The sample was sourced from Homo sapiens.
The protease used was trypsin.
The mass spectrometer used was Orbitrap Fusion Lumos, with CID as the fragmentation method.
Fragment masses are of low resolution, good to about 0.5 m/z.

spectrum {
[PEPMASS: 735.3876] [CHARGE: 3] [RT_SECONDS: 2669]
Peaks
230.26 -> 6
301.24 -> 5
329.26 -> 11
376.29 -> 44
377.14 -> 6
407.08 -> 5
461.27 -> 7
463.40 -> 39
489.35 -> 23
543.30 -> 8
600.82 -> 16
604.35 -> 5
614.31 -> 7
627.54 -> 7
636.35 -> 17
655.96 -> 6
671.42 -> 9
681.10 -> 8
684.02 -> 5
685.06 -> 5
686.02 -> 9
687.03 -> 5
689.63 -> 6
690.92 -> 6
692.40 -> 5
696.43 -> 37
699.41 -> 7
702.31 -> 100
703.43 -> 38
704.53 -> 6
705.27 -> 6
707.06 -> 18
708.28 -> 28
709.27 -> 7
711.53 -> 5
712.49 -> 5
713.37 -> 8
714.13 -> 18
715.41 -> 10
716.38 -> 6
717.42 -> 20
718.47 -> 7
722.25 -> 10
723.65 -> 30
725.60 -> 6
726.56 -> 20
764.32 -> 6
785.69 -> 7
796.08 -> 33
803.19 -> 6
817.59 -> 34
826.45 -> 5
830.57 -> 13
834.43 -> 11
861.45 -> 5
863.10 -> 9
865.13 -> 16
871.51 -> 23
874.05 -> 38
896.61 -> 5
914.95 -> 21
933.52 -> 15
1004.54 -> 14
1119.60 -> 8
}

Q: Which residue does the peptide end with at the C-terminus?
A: K (lysine).

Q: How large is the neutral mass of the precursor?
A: That works out to 2203.141 Da: (m/z − 1.00728) × 3.

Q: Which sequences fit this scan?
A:
- (+229.16)-ATEGM(+15.99)VVADK(+229.16)NC(+47.98)SK(+229.16)	90%

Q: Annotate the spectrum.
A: 301.24 b1; 376.29 y1; 377.14 y1 iso1; 463.40 y2; 543.30 y5²⁺; 600.82 y6²⁺; 614.31 y3; 636.35 y7²⁺; 686.02 y8²⁺; 717.42 b5-H2O; 718.47 b5-H2O iso1; 726.56 y9-H2O²⁺; 796.08 b11²⁺; 834.43 b6; 871.51 b12²⁺; 914.95 b13²⁺; 933.52 b7; 1004.54 b8; 1119.60 b9

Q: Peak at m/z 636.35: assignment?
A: m/z 636.35 is labelled y7²⁺, which refers to the last 7 residues (ADKNCSK), charge 2+.